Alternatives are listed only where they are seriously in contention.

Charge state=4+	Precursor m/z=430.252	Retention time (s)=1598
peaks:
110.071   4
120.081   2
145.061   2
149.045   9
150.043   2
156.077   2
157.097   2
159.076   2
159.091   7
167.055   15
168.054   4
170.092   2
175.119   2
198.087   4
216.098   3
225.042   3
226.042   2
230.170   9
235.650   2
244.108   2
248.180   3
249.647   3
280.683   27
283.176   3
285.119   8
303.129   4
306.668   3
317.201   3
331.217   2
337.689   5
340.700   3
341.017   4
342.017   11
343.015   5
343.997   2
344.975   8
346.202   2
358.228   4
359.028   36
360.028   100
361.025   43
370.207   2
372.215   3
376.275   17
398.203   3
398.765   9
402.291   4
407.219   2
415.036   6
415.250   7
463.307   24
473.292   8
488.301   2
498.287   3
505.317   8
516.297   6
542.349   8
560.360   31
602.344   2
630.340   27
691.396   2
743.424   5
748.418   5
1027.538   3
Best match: (tmt)-GAGTNLSGGTIPSK(tmt)
P(correct): 99%
Next best: none
Molecular formula: C68[13C]8H130N18[15N]2O24
Calculated mass: 1716.9776 Da
Bonds covered: 8 of 13
Species: Oceanidesulfovibrio marinus
Measured neutral mass: 1716.979 Da
Fragment ions:
* 376.275 = y1 +K(tmt)
* 463.307 = y2 +S
* 560.360 = y3 +P
* 280.683 = y3++
* 358.228 = b2 +(tmt)-GA
* 415.250 = b3 +G
* 516.297 = b4 +T
* 630.340 = b5 +N
* 743.424 = b6 +L
* 542.349 = y3-H2O
* 498.287 = b4-H2O
* 1027.538 = b10-H2O
* 488.301 = a4
* 602.344 = a5
* 198.087 = int. GGT-H2O
* 216.098 = int. GGT
* 303.129 = int. SGGT
* 230.170 = intact tag

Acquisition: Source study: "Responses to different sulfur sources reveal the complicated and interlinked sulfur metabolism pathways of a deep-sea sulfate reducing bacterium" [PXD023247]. Source species: Oceanidesulfovibrio marinus. Recorded for this sample: run type: fraction series; strain: CS1; material: cells. Digestion: trypsin. Acquired on Q Exactive Plus with HCD.